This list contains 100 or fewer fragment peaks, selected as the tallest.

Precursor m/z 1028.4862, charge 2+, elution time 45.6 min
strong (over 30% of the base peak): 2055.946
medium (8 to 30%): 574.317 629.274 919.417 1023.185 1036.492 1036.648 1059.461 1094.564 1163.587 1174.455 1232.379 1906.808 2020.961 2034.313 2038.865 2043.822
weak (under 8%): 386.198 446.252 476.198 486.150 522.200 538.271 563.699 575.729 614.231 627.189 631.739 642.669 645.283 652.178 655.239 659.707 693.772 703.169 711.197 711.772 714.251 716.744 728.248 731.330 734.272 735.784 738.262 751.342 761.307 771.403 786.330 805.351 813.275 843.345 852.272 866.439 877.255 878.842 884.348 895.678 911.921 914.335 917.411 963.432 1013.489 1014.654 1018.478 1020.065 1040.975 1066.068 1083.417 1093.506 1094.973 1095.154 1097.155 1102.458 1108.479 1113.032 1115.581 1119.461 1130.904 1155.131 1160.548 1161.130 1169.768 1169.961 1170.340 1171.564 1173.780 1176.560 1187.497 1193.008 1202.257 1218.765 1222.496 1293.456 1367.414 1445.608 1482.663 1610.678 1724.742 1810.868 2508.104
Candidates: {"AYSNGKDDEQNFIQNLSL": "90%"}
Mods: none
Molecular formula: C88H134N24O33
Calculated monoisotopic mass: 2054.9545 Da
Matched intensity: 29%
Bond coverage: 6 of 17
Order not fixed by the main ion series: A1-Q10, F12-I13, S17-L18
Assignments: 446.252 -> y4; 574.317 -> y5; 919.417 -> b16 2+; 1108.479 -> b10; 1222.496 -> b11; 1482.663 -> b13; 1610.678 -> b14; 1724.742 -> b15; 1906.808 -> b17-H2O; 2055.946 -> prec

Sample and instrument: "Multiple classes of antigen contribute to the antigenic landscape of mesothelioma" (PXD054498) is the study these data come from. Sample species: Homo sapiens. The analysis was done without digesting the sample with a protease. Instrument of acquisition: Bruker Daltonics timsTOF series.